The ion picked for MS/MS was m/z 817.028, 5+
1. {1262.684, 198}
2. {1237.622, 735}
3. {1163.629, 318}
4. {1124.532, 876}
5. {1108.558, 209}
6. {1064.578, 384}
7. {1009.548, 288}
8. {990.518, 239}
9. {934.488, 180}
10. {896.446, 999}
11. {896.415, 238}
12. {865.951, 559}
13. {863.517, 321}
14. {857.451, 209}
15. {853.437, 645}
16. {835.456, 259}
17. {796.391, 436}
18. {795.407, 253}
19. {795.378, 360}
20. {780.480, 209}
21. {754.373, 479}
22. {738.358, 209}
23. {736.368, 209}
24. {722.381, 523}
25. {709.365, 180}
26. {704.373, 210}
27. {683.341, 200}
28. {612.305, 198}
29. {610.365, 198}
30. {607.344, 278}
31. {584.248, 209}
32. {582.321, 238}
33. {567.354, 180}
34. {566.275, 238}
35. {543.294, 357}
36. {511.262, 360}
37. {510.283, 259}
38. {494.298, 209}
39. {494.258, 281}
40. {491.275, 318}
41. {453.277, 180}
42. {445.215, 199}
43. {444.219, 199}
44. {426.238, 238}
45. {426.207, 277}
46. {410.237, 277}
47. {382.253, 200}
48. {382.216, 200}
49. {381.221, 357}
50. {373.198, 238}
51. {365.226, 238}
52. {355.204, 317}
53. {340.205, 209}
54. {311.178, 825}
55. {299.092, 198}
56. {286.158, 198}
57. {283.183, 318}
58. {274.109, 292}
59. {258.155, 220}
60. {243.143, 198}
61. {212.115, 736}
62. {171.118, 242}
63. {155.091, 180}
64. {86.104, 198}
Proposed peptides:
- VAVSADPNVPNVVVTGLTLVC(+57.02)SSAPGPLELDLTGDLESFK, probability 0.60
Observed mass: 4080.104 Da
Peak identities: 410.237 b5-H2O; 494.258 internal PGPLE; 607.344 internal PGPLEL; 736.368 b8-H2O; 738.358 y6; 754.373 b8; 795.378 y7; 853.437 b9; 865.951 y16 2+; 896.446 y8; 1124.532 y10; 1237.622 y11; 1262.684 b13

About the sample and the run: Derived from Homo sapiens. enzyme=trypsin. Spectra from TripleTOF 5600.